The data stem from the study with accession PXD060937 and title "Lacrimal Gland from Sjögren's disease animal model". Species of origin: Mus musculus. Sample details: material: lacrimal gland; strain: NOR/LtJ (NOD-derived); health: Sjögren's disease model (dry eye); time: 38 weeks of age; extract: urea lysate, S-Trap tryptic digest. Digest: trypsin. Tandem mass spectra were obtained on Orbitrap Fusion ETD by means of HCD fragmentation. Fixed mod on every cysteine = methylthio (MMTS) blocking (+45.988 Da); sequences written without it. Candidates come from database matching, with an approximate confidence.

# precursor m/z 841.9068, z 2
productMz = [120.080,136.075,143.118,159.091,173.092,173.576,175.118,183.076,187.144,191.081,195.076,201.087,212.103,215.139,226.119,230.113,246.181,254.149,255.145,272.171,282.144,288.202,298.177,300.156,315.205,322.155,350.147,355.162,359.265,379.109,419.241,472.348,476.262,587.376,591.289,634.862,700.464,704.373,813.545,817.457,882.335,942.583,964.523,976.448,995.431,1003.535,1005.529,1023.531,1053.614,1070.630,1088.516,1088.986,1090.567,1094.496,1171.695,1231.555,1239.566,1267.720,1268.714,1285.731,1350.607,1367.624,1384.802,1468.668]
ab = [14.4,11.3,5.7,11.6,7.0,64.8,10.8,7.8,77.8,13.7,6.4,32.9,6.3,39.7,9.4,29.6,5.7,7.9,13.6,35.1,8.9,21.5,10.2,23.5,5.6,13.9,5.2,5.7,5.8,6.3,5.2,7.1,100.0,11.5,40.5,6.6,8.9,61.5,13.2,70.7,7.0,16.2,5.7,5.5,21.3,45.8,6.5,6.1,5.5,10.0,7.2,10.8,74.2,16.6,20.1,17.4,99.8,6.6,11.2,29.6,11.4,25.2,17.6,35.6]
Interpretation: TLTQCSWLLDGFPR
Match confidence: 99%
Mass error: +2.0 ppm | Share of listed intensity explained: 61% | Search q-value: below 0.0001 | Protein's organism: Mus musculus | Measured neutral mass: 1681.799 Da | Residues whose order the peaks leave open: T1-L2
Peak assignments:
- 476.262: y4
- 1239.566: y10
- 187.144: a2
- 1090.567: y9
- 817.457: y7
- 704.373: y6
- 1003.535: y8
- 591.289: y5
- 215.139: b2
- 1468.668: y12
- 272.171: y2
- 230.113: int TQ
- 1367.624: y11
- 120.080: imm. F
- 255.145: y2-17
- 159.091: imm. W
- 1350.607: y11-17
- 175.118: y1
- 298.177: b3-18
- 212.103: int TQ-18
- 379.109: int TQC
- 419.241: y3
Probable co-eluting peptide: EAVVNTQELLDLLVK, charge 2, m/z 842.48; its peaks: b2 201.087, y2 246.181, b3 300.156, y3 359.265, y4 472.348, y5 587.376, y6 700.464, y7 813.545, y8 942.583, y10 1171.695, y11 1285.731, y12 1384.802